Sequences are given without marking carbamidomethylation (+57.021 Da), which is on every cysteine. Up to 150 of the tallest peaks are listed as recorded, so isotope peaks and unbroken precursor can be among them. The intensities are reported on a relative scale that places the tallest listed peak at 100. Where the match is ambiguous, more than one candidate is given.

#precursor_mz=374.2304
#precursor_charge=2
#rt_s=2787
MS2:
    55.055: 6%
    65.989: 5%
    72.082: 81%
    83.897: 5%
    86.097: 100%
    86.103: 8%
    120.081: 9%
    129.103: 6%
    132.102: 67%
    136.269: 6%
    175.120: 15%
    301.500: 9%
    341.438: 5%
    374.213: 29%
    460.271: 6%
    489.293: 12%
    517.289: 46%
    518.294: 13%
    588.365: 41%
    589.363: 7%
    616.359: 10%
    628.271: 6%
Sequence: RVGFGVL
How sure: very likely, 85%
Competing matches: nothing close
Modified residues: none | Calculated mass: 746.4439 Da | Matched intensity: 80% | Order taken from the database: R1-F4
Interpreted peaks:
132.10 → y1
460.27 → b4
517.29 → b5
616.36 → b6
489.29 → a5
588.37 → a6
72.08 → Imm-V
86.10 → Imm-L/I
120.08 → Imm-F
518.29 → b5 M+1
589.36 → a6 M+1

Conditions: The sample was taken from Streptomyces peucetius subsp. caesius. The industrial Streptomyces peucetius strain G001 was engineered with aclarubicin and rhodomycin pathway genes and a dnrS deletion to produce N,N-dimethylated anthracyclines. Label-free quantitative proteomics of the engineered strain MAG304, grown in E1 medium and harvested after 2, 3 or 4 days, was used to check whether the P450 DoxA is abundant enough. Proteolytic enzyme: trypsin. Which instrument and fragmentation? Q Exactive HF and HCD.